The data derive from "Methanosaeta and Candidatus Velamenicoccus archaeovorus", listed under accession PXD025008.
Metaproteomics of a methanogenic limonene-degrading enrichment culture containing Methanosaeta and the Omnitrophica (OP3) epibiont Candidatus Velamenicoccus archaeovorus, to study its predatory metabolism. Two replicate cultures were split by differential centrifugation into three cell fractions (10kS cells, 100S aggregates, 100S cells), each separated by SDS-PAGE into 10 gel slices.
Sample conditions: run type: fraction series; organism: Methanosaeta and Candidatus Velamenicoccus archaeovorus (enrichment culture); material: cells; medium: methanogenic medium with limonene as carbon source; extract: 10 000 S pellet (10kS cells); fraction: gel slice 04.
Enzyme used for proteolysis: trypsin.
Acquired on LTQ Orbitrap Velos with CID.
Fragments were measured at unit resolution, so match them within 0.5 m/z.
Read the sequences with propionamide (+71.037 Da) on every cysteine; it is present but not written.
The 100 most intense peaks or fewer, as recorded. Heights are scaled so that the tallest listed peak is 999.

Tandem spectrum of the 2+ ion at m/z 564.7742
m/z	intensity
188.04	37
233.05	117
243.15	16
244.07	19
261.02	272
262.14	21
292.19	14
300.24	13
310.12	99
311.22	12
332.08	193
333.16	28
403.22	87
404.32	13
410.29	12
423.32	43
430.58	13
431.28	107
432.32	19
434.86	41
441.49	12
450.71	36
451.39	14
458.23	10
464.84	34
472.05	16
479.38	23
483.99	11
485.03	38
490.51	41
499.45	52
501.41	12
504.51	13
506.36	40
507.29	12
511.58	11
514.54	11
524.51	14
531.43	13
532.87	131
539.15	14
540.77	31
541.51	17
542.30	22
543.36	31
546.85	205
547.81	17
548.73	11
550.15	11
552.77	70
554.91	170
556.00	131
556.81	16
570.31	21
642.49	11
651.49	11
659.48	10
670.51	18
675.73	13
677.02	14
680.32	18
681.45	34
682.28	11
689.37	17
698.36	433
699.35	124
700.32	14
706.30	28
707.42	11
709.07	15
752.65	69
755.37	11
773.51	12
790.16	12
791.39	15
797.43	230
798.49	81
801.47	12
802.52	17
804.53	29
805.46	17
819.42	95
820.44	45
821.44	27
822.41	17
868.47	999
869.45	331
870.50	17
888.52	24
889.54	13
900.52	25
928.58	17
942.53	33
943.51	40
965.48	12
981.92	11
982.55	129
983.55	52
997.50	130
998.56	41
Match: MEAVQM(+15.99)LYK
Reliability: almost certain, 99%
Next best: -
Precursor mass error: -1.5 ppm
Explained intensity: 66%
Backbone bonds with an ion: 8 of 8
Precursor neutral mass: 1127.534 Da
Residues whose order the peaks leave open: none
Peaks accounted for: 233.05 (a2), 261.02 (b2), 310.12 (y2), 332.08 (b3), 403.22 (a4), 423.32 (y3), 431.28 (b4), 432.32 (b4 isotope), 434.86 (y7^2), 499.45 (y8^2), 542.30 (b5-17), 570.31 (y4), 681.45 (y5-17), 682.28 (y5-17 isotope), 698.36 (y5), 699.35 (y5 isotope), 706.30 (b6), 707.42 (b6 isotope), 797.43 (y6), 798.49 (y6 isotope), 819.42 (b7), 820.44 (b7 isotope), 868.47 (y7), 869.45 (y7 isotope), 982.55 (b8), 983.55 (b8 isotope), 997.50 (y8), 998.56 (y8 isotope)